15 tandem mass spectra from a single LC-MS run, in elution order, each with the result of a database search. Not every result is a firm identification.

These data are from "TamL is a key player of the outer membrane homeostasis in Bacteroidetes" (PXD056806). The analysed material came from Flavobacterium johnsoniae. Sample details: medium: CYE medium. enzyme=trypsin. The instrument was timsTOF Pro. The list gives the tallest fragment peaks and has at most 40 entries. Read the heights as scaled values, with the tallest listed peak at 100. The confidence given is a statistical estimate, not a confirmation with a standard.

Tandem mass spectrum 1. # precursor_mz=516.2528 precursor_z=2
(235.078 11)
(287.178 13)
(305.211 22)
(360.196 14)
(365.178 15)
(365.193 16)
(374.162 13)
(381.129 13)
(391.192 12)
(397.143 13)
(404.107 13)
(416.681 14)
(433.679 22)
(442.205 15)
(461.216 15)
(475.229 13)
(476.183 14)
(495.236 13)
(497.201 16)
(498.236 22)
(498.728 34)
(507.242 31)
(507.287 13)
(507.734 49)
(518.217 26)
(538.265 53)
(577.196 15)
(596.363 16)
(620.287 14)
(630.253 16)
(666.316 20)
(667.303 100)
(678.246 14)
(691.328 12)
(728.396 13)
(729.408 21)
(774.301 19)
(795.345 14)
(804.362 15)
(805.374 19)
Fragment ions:
- 538.265: y4
- 507.242: parent-H2O 2+
- 507.734: parent-NH3 2+
Rank 1: SMKFAYER [weak]

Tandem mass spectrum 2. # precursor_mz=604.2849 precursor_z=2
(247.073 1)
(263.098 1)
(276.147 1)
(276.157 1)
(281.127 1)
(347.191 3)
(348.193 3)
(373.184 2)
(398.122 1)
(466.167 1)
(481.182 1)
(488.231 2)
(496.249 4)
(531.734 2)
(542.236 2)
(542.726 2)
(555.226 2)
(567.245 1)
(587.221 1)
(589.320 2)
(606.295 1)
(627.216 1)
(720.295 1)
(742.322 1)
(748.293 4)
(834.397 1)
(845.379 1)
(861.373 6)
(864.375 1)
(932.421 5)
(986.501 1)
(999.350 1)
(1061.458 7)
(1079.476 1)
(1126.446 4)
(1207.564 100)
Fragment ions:
- 276.157: y2 +EK
- 347.191: y3 +A
- 589.320: y5 +EI
- 496.249: y8 2+ +RMD
- 373.184: b3 +SER
- 748.293: b6 +MDE
- 861.373: b7 +I
- 932.421: b8 +A
- 1061.458: b9 +E
- 720.295: a6
- 1207.564: parent
Rank 1: SERMDEIAEK [very strong]

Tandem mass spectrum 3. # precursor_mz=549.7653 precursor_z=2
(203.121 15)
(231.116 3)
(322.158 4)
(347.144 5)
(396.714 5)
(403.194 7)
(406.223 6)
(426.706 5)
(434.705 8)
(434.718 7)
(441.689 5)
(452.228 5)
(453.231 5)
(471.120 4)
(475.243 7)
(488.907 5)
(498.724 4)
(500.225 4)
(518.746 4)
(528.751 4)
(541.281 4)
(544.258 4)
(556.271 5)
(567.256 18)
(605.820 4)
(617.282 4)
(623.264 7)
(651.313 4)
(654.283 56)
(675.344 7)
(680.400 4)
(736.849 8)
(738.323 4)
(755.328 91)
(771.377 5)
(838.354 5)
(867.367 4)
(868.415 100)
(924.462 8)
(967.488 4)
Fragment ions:
- 452.228: y4
- 567.256: y5 +D
- 654.283: y6 +S
- 755.328: y7 +T
- 868.415: y8 +I
- 434.718: y8 2+
- 967.488: y9 +V
- 231.116: b2 +MV
- 475.243: y9-H2O 2+
- 203.121: a2
Rank 1: MVITSDGGYR [very strong]

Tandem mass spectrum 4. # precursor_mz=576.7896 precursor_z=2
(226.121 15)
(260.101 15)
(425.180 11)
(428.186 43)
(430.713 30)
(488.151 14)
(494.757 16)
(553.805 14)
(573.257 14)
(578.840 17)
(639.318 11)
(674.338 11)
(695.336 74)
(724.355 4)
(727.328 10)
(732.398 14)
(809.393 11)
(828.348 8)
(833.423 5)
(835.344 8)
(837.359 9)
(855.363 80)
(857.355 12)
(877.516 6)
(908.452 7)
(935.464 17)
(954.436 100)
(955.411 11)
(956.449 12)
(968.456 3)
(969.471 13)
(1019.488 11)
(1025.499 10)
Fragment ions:
- 695.336: y7
- 855.363: y8 +C(cam)
- 428.186: y8 2+
- 954.436: y9 +V
- 837.359: y8-H2O
Rank 1: VVVC(cam)GYGDVGK [strong]

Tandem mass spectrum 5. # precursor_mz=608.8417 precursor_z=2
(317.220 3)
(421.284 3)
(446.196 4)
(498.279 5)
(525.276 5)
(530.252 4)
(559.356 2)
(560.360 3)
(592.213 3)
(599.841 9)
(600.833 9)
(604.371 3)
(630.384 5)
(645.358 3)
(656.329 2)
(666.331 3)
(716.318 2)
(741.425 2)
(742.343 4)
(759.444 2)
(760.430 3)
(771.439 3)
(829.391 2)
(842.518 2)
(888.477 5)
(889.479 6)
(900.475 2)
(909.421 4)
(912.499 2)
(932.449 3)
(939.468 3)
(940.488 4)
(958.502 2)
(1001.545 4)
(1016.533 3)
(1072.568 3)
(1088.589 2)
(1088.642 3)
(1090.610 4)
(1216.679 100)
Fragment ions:
- 317.220: y3 +GIK
- 559.356: y5 +IE
- 630.384: y6 +A
- 759.444: y7 +E
- 888.477: y8 +E
- 1001.545: y9 +L
- 1088.589: y10 +S
- 771.439: b7
- 900.475: b8 +E
- 741.425: y7-H2O
- 939.468: b9-H2O
- 599.841: parent-H2O 2+
- 1216.679: parent
Rank 1: KSLEEAIEGIK [very strong]

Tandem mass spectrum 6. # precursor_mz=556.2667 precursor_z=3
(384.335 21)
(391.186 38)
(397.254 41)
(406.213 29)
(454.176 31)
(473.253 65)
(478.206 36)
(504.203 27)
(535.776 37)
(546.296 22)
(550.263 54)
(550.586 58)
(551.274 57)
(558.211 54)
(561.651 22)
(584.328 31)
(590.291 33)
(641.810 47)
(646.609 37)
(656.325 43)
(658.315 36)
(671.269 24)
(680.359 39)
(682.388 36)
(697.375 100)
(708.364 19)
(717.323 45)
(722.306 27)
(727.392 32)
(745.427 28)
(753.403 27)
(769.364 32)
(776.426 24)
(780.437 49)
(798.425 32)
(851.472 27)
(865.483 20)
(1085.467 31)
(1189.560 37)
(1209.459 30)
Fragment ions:
- 397.254: y3 +HLK
- 697.375: y5 +NW
- 798.425: y6 +T
- 473.253: y7 2+ +F
- 1189.560: y9 +ED
- 722.306: b6
- 680.359: y5-NH3
- 550.263: parent-H2O 3+
- 550.586: parent-NH3 3+
- 551.274: int(NWHL)
Rank 1: AKDYEDFTNWHLK [strong]

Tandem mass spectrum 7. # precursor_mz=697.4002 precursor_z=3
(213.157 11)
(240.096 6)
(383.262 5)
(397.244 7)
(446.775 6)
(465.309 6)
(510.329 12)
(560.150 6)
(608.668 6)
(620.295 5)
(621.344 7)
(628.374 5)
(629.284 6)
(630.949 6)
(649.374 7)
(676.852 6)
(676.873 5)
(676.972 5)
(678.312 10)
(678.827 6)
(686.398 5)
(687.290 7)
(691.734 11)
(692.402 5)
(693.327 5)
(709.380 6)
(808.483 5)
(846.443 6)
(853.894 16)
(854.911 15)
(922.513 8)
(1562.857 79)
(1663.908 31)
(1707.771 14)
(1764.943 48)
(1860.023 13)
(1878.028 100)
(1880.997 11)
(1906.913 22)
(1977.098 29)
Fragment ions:
- 676.852: y12 2+
- 1562.857: y14 +PL
- 1663.908: y15 +T
- 1764.943: y16 +T
- 1878.028: y17 +L
- 1977.098: y18 +V
- 213.157: b2 +IV
- 1860.023: y17-H2O
- 510.329: b5-H2O
- 691.734: parent-NH3 3+
Rank 1: IVLTTPLTADSPINEHLKK [strong]

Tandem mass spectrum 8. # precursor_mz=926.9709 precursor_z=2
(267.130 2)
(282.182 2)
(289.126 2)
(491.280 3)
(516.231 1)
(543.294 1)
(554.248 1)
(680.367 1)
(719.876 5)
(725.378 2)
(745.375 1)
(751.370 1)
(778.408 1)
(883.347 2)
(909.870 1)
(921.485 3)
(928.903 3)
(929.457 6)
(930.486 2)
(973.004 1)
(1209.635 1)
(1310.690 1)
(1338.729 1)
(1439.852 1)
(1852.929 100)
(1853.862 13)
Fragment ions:
- 491.280: y5
- 1209.635: y11
- 719.876: y13 2+ +TK
- 516.231: b5
- 1852.929: parent
Rank 1: DIADTKETNFLNSLSGK [strong]

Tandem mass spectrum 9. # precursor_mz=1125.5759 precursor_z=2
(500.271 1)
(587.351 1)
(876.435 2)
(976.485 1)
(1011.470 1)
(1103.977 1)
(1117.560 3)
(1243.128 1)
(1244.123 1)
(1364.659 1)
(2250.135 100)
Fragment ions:
- 587.351: y5
- 500.271: b5
- 1364.659: b13
- 2250.135: parent
Rank 1: ALDSLHLGSQDNLPSDVLNNK [weak]

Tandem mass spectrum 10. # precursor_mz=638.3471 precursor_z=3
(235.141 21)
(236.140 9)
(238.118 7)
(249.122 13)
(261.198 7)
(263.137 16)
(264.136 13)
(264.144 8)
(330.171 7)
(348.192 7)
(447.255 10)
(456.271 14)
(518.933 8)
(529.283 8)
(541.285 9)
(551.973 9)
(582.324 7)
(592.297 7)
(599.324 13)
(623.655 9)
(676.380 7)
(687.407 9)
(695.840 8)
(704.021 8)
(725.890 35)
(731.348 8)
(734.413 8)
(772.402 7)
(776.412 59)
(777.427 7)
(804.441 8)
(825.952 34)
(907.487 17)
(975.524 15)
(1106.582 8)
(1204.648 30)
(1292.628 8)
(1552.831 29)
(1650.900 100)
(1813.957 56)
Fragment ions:
- 676.380: y6
- 1204.648: y11
- 725.890: y13 2+ +FV
- 776.412: y14 2+ +T
- 1650.900: y15 +V
- 825.952: y15 2+
- 1813.957: y16 +Y
- 907.487: y16 2+
- 263.137: b2 +VY
- 235.141: a2
- 249.122: int(TF)
- 348.192: int(VTF)
Rank 1: VYVTFVVEKDGSLTDIK [strong]

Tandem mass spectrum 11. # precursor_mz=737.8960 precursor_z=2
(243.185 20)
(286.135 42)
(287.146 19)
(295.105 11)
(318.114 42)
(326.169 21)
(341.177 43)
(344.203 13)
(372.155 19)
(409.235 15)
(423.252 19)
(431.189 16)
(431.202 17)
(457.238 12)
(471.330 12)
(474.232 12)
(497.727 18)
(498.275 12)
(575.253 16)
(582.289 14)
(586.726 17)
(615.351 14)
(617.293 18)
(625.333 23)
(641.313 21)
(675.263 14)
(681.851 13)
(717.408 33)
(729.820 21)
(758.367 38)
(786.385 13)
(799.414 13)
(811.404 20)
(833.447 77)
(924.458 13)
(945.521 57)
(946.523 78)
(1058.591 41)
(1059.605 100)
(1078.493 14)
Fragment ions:
- 717.408: y7
- 945.521: y9 +LD
- 1058.591: y10 +L
- 286.135: b3 +VAD
- 758.367: b7
- 625.333: b6-H2O
- 811.404: b8-H2O
- 431.189: int(ADML)
Rank 1: VADMLLDAETGVIK [strong]

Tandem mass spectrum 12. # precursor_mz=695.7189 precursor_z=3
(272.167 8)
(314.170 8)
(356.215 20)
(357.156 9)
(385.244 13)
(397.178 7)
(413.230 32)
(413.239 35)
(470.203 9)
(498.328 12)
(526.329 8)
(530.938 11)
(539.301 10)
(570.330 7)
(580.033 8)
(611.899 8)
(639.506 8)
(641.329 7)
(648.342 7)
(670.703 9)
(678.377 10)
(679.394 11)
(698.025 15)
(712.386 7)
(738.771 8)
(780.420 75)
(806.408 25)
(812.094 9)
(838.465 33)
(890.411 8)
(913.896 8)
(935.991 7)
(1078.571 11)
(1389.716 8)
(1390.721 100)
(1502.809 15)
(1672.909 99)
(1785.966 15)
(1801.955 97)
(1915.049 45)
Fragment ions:
- 806.408: y8
- 1389.716: y13
- 1502.809: y14 +I
- 780.420: y15 2+ +G
- 1672.909: y16 +I
- 1801.955: y17 +E
- 1915.049: y18 +L
- 413.239: b4
- 526.329: b5 +I
- 385.244: a4
- 498.328: a5
- 356.215: int(LEI)
Rank 1: AVLEIGIPC(cam)VVKPLMSSSGK [strong]

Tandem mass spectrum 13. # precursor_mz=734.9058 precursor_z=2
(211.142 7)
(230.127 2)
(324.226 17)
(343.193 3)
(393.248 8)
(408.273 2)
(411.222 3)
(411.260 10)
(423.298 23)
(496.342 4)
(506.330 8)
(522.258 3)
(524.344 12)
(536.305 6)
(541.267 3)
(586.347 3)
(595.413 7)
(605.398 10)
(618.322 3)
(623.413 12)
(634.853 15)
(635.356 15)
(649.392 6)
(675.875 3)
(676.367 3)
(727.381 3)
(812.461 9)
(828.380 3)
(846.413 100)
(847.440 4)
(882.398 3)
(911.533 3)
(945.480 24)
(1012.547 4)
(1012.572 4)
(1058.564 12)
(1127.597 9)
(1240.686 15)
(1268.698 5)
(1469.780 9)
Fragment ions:
- 618.322: y6
- 846.413: y8 +PM
- 945.480: y9 +V
- 1058.564: y10 +L
- 1268.698: y12 +PL
- 634.853: y12 2+
- 411.260: b4
- 524.344: b5 +L
- 623.413: b6 +V
- 393.248: b4-H2O
- 506.330: b5-H2O
- 605.398: b6-H2O
- 595.413: a6
- 211.142: int(LP)
- 324.226: int(LPL)
- 423.298: int(PLLV)
- 635.356: y12 2+ isotope
Rank 1: SLPLLVPMSEVAGR [strong]

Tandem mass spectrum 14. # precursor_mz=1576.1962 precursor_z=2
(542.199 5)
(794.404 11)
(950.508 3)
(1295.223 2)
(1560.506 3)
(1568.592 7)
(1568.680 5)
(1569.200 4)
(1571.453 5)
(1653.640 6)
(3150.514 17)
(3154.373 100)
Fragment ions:
- 794.404: y6
- 950.508: y8 +GV
Rank 1: SNDYTEDFSNQNYAFGNSFGVVYEDIR [weak]

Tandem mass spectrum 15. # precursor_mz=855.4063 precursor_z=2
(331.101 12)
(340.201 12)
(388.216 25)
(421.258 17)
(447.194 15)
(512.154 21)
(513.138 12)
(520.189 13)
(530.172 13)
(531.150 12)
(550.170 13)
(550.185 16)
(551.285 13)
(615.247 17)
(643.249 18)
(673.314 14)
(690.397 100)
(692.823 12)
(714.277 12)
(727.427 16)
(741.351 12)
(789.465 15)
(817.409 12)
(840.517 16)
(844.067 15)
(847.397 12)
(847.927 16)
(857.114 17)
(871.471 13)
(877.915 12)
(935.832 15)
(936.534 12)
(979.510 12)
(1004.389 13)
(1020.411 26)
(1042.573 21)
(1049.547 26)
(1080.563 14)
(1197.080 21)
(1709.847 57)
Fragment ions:
- 690.397: y5
- 789.465: y6 +V
- 1049.547: y8 +ME
- 1020.411: b9
- 530.172: b5-H2O
- 531.150: b5-NH3
- 643.249: b6-H2O
Rank 1: C(cam)NDGTIMEVPFWIK [weak]